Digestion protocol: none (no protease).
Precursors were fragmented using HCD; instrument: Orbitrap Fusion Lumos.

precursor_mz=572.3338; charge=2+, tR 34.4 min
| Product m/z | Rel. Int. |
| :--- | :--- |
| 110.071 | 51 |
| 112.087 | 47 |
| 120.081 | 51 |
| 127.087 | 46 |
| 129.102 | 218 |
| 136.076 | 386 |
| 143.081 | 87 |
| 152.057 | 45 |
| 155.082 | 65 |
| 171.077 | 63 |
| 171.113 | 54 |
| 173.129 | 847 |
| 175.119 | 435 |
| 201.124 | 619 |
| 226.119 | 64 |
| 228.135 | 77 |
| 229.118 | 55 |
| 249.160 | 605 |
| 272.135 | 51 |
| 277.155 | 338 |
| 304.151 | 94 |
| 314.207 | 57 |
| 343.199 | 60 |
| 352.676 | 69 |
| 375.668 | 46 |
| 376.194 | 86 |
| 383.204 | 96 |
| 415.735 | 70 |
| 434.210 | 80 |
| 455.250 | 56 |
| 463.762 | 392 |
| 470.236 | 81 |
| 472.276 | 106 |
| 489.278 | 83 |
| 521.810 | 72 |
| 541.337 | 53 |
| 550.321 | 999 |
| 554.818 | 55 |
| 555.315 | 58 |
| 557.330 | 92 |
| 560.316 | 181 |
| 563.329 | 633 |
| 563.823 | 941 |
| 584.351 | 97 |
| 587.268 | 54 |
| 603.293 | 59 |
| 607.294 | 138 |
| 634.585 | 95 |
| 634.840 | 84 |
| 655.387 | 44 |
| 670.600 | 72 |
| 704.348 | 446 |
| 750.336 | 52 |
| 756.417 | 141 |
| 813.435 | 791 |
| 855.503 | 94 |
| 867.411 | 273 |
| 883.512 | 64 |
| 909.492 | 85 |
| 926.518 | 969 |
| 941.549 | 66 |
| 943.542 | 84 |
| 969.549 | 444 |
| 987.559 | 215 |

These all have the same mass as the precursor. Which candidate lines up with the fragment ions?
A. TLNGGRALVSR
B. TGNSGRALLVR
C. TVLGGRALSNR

TVLGGRALSNR, option C. Number of matched b and y ions: 3 for A, 3 for B and 14 for C.

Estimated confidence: secure, 99%
Annotated peaks: [(112.087, "immonium R-NH3"), (171.113, "int LG"), (173.129, "a2"), (175.119, "y1"), (201.124, "b2"), (228.135, "int LGG"), (272.135, "y2-NH3"), (314.207, "b3"), (376.194, "y3"), (415.735, "y8++"), (463.762, "y9-NH3++"), (472.276, "y9++"), (489.278, "y4"), (521.810, "y10++"), (560.316, "y5"), (563.329, "prec-H2O++"), (563.823, "prec-NH3++"), (584.351, "b6"), (655.387, "b7"), (756.417, "y7-NH3"), (813.435, "y8-NH3"), (855.503, "b9"), (926.518, "y9-NH3"), (941.549, "a10"), (943.542, "y9"), (969.549, "b10")]